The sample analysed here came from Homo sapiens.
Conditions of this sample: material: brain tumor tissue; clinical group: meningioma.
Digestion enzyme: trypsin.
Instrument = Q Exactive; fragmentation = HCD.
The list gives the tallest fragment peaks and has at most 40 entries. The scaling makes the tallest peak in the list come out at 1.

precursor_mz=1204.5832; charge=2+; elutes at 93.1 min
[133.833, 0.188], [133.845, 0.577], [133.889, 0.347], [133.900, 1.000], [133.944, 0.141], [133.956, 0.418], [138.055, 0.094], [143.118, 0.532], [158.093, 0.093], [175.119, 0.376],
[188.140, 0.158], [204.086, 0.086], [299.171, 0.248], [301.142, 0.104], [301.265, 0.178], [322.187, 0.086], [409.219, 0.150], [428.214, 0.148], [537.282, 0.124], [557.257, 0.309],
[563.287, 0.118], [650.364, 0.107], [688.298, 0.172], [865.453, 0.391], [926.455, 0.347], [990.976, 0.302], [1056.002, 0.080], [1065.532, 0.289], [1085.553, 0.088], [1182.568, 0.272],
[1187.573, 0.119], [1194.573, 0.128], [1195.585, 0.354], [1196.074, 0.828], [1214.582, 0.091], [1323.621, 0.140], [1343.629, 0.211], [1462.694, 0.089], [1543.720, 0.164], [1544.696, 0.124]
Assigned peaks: 143.118 [a1], 158.093 [y1-NH3], 175.119 [y1], 299.171 [b2], 322.187 [y2], 409.219 [y3], 428.214 [b3], 537.282 [y4], 557.257 [b4], 650.364 [y5], 688.298 [b5], 865.453 [y7], 926.455 [y15++], 990.976 [y16++], 1065.532 [y9], 1085.553 [b8], 1194.573 [y10], 1195.585 [parent-H2O++], 1196.074 [parent-NH3++], 1214.582 [b9], 1323.621 [y11], 1343.629 [b10], 1462.694 [y12-NH3], 1543.720 [b12]
Likeliest peptide: [Carbamidomethyl]-LQEEMLQREEAENTLQSFR
Chance of being right: 75%
Measured neutral mass: 2407.152 Da